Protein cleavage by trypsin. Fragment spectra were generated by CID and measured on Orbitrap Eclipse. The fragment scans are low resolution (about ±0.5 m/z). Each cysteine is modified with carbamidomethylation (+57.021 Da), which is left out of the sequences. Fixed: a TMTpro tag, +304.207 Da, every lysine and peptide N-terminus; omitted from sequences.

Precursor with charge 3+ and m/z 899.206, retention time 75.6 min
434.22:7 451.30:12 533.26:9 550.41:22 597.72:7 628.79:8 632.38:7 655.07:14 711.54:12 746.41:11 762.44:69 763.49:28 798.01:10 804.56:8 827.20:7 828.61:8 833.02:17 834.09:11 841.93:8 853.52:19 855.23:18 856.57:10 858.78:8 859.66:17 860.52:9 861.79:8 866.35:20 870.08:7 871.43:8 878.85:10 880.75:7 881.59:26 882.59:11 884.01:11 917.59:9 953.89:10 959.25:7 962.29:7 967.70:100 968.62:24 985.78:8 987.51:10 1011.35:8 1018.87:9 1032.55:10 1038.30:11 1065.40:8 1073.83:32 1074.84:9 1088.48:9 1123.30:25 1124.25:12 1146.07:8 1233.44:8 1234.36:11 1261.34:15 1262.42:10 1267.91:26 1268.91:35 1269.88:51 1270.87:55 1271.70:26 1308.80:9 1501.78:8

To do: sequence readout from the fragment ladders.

Precursor neutral mass is 2694.596 Da (m/z 899.206, charge state 3+).

y series, C-terminal residue first, counted from water plus a proton (19.018):
y1 451.30: +432.28 = K(+304.21)
y2 550.41: +99.11 = V
y4 762.44: +212.03 = a gap that may be D + P, or L/I + V (this step gives no order)
y6 1308.80: +546.36 = a gap that may be K(+304.21) + N (this step gives no order)
The gap from the last y ion to the whole peptide (MH+) is 1386.80, which corresponds to an unassigned stretch

b ions, from the N-terminus, starting at a proton (1.007):
b1 434.22: +433.21 = E with the terminal +304.21
b2 533.26: +99.04 = V
b3 632.38: +99.12 = V
b4 746.41: +114.03 = N
b5 859.66: +113.25 = L/I
b6 987.51: +127.85 = Q
b7 1088.48: +100.97 = T
b(n) 1501.78: +413.30 = an unassigned stretch

From b 1088.48, y 1308.80 and the neutral mass: 299.33 = a gap that may be L/I + W (this step gives no order)
From b 1501.78, y 1308.80 and the neutral mass: 113.97 = N
From b 1501.78, y 762.44 and the neutral mass: 432.39 = K(+304.21)

Reading, N- to C-terminus: EVVNLQT{299.33}NK{212.03}VK (unresolved stretches are given as masses). Each L may be isoleucine.

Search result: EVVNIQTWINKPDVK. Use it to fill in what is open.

299.33: WI, 299.163 by calculation
212.03: PD, 212.080 by calculation
Total: 2694.589 Da calculated, 2694.596 Da from the precursor.

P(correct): 99%
Peaks accounted for: 967.70 b11^2, 762.44 y4, 1073.83 b13^2, 763.49 y4+i, 1123.30 b14^2, 550.41 y2, 855.23 y9^2, 859.66 b5, 655.07 y6^2, 711.54 y7^2, 451.30 y1, 746.41 b4, 987.51 b6, 1032.55 y12^2, 1088.48 b7, 1308.80 y6, 860.52 b5+i, 533.26 b2, 1501.78 b10, 804.56 y8^2, 628.79 b8-H2O^2, 632.38 b3, 434.22 b1